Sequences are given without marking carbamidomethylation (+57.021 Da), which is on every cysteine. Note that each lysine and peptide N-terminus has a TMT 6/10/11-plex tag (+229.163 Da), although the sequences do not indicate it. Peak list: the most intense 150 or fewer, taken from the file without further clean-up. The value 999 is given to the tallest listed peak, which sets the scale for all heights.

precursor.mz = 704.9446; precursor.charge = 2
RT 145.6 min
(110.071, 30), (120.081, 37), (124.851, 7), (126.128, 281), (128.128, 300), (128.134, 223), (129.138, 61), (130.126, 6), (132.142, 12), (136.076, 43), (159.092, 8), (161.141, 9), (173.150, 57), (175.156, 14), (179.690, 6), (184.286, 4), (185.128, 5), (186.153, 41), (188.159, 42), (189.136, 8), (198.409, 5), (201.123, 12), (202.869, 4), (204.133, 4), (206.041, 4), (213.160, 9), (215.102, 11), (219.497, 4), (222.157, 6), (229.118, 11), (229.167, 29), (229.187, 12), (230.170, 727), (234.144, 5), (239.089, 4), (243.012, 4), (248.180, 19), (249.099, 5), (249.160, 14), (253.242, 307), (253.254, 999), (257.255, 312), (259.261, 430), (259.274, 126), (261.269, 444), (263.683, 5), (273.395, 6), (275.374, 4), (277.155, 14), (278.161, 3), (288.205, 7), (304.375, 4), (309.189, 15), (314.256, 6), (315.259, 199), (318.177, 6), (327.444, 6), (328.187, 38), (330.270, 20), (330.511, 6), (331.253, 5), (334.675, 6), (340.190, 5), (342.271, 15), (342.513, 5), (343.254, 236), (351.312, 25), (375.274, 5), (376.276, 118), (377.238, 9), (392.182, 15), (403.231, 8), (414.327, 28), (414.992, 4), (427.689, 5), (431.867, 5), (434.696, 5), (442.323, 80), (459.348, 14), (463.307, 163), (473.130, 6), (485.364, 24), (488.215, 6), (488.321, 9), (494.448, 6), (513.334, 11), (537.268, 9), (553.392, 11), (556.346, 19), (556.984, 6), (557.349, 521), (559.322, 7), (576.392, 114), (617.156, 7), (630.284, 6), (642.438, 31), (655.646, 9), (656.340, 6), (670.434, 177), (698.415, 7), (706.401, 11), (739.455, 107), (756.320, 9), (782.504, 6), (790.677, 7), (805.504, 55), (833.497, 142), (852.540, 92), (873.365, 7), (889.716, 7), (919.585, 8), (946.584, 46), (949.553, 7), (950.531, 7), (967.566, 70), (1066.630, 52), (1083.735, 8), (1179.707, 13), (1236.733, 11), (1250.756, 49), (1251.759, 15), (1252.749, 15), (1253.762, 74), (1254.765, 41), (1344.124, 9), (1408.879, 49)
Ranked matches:
#1 LVDLYLSK | 99%
PTMs: only the fixed ones
Precursor error: +0.2 ppm
Interpreted peaks:
230.170,cleaved tag
557.349,b3
128.128,tag reporter
126.128,tag reporter
343.254,b1
128.134,tag reporter
315.259,a1
670.434,b4
463.307,y2
833.497,b5
376.276,y1
576.392,y3
739.455,y4
852.540,y5
442.323,b2
967.566,y6
129.138,tag reporter
805.504,a5
1066.630,y7
1408.879,precursor
946.584,b6
136.076,imm Y
328.187,int VDL
642.438,a4
414.327,a2
392.182,int DLY
949.553,y6-H2O
950.531,y6-NH3

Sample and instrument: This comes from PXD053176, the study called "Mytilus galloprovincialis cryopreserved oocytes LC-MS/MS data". This one is from Mytilus galloprovincialis. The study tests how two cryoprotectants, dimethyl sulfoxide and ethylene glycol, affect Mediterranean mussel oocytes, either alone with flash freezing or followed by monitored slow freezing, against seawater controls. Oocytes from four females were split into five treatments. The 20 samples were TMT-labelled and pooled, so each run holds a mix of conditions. Sample details: material: oocytes; multiplexed conditions: seawater control, DMSO 1.5 M, ethylene glycol 1.5 M, each cryoprotectant with flash freezing or monitored slow freezing; fraction: 6. Proteins were digested with trypsin. Tandem mass spectra were obtained on LTQ Orbitrap Elite.